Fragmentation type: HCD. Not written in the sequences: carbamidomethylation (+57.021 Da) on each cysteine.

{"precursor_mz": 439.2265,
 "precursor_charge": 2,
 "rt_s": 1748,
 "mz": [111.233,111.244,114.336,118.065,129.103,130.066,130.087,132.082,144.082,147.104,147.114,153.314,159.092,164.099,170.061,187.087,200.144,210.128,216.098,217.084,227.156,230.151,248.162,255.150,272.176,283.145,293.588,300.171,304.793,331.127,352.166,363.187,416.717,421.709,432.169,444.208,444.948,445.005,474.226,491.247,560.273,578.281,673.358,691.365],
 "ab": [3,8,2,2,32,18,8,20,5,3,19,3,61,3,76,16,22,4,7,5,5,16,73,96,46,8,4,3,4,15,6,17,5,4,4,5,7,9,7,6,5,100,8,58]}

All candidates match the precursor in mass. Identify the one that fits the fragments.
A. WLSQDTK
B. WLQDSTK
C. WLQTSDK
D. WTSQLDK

Best fit: A
For the b and y ions, the match counts are 7 for A, 5 for B, 4 for C and 2 for D.

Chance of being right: 0.99
Ion assignments: [(129.103, "y1-H2O"), (130.087, "y1-NH3"), (147.114, "y1"), (159.092, "imm. W"), (216.098, "int SQ"), (217.084, "int DT"), (230.151, "y2-H2O"), (248.162, "y2"), (272.176, "a2"), (300.171, "b2"), (331.127, "int SQD"), (363.187, "y3"), (444.208, "int LSQD"), (474.226, "y4-NH3"), (491.247, "y4"), (560.273, "y5-H2O"), (578.281, "y5"), (673.358, "y6-H2O"), (691.365, "y6")]